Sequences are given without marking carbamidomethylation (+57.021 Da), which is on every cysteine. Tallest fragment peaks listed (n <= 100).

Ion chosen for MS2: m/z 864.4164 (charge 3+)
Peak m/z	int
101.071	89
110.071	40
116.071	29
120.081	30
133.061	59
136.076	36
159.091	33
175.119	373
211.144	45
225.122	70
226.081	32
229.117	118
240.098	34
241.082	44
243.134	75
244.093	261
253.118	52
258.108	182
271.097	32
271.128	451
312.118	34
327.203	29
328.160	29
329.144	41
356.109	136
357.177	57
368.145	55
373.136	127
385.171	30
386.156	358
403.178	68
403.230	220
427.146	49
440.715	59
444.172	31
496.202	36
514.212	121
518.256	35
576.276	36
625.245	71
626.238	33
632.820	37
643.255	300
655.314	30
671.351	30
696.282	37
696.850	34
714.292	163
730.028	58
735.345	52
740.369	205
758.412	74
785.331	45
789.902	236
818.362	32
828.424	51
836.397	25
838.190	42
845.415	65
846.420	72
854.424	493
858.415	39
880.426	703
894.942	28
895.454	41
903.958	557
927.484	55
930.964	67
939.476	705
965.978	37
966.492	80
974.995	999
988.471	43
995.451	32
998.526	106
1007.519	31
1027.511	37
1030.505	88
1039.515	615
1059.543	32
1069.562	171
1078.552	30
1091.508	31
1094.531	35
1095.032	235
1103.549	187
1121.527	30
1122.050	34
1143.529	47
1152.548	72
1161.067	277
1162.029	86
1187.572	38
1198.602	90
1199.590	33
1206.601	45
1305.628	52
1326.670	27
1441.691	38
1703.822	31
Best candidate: [+27.9949]-EIDQEAAVEVSQLRDPQHDLDR
Reliability: probable, 90%
Mods: formylation on the N-terminus; Elemental formula: C107H171N33O42; Monoisotopic mass: 2590.2259 Da; Bond coverage: 18 of 21; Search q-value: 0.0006; Order not shown by the fragments: E1-I2, P16-Q17, L20-D21
Annotation: 175.119: y_1, 403.230: y_3, 518.256: y_4, 655.314: y_5, 328.160: y_5(2+), 880.426: y_7, 440.715: y_7(2+), 995.451: y_8, 576.276: y_9(2+), 632.820: y_10(2+), 696.850: y_11(2+), 740.369: y_12(2+), 789.902: y_13(2+), 854.424: y_14(2+), 903.958: y_15(2+), 939.476: y_16(2+), 974.995: y_17(2+), 1039.515: y_18(2+), 1103.549: y_19(2+), 1161.067: y_20(2+), 271.128: b_2, 386.156: b_3, 514.212: b_4, 643.255: b_5, 714.292: b_6, 785.331: b_7, 845.415: y_14-H2O(2+), 930.964: y_16-NH3(2+), 1030.505: y_18-H2O(2+), 1094.531: y_19-H2O(2+), 1095.032: y_19-NH3(2+), 1152.548: y_20-NH3(2+), 253.118: b_2-H2O, 368.145: b_3-H2O, 496.202: b_4-H2O, 625.245: b_5-H2O, 696.282: b_6-H2O, 243.134: a_2, 858.415: prec-H2O(3+), 229.117: internal ID, 240.098: internal QE-H2O, 244.093: internal DQ, 258.108: internal QE, 329.144: internal QEA, 357.177: internal IDQ, 373.136: internal DQE, 444.172: internal DQEA, 101.071: Q immonium, 110.071: H immonium

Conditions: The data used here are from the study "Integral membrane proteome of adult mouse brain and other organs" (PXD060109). Sample species: Mus musculus. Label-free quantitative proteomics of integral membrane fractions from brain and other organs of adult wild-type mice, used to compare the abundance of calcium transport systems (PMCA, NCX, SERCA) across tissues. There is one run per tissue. The digest was prepared with trypsin.